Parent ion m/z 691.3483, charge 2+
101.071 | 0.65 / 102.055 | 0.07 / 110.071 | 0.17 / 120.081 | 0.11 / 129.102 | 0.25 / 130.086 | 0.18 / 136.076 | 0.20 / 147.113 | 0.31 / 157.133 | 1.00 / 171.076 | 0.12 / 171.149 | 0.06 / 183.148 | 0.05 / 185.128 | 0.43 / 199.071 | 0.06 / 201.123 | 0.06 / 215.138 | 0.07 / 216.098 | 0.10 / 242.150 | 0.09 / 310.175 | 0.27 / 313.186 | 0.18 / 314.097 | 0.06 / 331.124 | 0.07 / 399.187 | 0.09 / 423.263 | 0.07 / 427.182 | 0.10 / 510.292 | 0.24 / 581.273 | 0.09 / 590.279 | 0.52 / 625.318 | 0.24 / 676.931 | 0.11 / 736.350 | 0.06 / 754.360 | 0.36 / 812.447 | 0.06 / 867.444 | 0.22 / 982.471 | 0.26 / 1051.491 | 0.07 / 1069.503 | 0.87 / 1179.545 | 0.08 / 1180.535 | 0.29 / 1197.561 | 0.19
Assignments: y1 +K 147.113; y2 +Y 310.175; y3 +L 423.263; y4 +S 510.292; y5 +D 625.318; y6 +E 754.360; y7 +L 867.444; y8 +D 982.471; y9 +S 1069.503; y10 +Q 1197.561; b2 +AL 185.128; b3 +Q 313.186; y1-H2O 129.102; y1-NH3 130.086; y6-H2O 736.350; y9-H2O 1051.491; y10-H2O 1179.545; y10-NH3 1180.535; y10-H2O(2+) 590.279; a2 157.133; SL internal 201.123; QS internal 216.098; LQ internal 242.150; QSD internal 331.124; imm(Q) 101.071; imm(E) 102.055; imm(Y) 136.076
ID: ALQSDLEDSLYK [very strong, 99%]
Modified residues: none
Chemical formula: C60H96N14O23
Backbone bonds with an ion: 10 of 11
Taxon: Homo sapiens
Observed mass: 1380.682 Da
Termini: one end was not made by the enzyme
Order taken from the database: A1-L2

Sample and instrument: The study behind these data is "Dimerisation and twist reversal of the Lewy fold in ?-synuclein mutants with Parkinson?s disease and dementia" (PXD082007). Species: Homo sapiens. The sample: material: brain; extract: sarkosyl-insoluble fraction; method: label-free LC-MS/MS, Q Exactive Plus. The sample was digested using trypsin. Acquired with HCD fragmentation.